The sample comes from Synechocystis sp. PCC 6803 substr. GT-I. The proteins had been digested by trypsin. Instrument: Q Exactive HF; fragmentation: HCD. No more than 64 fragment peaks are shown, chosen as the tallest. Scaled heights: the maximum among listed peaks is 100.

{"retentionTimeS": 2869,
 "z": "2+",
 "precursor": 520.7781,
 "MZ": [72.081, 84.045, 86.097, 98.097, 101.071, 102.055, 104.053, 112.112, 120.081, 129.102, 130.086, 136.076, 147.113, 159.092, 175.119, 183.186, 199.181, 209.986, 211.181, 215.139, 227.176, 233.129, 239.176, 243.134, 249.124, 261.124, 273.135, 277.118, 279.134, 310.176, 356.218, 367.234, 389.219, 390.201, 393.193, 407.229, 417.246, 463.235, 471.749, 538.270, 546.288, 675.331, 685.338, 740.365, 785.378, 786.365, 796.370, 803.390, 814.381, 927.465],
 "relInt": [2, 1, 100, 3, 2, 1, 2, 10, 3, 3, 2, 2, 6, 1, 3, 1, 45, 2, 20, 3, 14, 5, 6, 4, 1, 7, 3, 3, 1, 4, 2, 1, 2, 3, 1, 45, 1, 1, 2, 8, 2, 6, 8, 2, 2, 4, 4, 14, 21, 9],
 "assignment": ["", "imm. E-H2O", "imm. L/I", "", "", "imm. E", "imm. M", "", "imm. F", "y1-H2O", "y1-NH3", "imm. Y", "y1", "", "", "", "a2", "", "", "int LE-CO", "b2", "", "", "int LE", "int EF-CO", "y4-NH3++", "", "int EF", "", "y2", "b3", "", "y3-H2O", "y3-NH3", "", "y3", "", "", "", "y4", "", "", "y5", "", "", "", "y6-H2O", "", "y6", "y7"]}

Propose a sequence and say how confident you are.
{"ILEFMPYK": "very high, 99%"}

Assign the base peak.
Peak at m/z 86.097, assigned imm. L/I: the immonium ion of leucine or isoleucine.

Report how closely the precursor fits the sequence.
The m/z should be 520.7779 in theory, so the error is +0.4 ppm.

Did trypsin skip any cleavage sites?
Missed sites: 0.

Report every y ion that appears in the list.
y1, y2, y3, y4, y5, y6 and y7.